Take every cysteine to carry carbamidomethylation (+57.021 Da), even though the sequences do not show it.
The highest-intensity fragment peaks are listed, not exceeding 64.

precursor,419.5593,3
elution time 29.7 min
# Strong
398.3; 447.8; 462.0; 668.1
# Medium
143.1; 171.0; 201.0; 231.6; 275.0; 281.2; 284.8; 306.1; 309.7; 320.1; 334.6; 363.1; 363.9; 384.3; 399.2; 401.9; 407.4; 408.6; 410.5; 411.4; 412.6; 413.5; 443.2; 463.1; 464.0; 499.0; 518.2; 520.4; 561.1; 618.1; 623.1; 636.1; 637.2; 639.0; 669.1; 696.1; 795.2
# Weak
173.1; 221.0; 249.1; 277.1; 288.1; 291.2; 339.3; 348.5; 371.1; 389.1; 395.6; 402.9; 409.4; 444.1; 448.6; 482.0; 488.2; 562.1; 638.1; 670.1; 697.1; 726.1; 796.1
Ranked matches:
1) IHYGPAGVVTDK (70%)
Measured neutral mass: 1255.656 Da
Assignments:
y4^2+: 231.6
y6^2+: 309.7
b6^2+: 320.1
b7^2+: 348.5
y3: 363.1
y3 iso1: 363.9
b8^2+: 398.3
b9^2+: 447.8
y4: 462.0
y4 iso1: 463.1
y5: 561.1
y5 iso1: 562.1
y6: 618.1
b7: 696.1
b7 iso1: 697.1
b8: 795.2
b8 iso1: 796.1

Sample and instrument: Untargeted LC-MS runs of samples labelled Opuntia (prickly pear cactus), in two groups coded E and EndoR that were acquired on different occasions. The protease here was trypsin. The experiment used CID for fragmentation. Fragment m/z values are accurate only to about 0.5.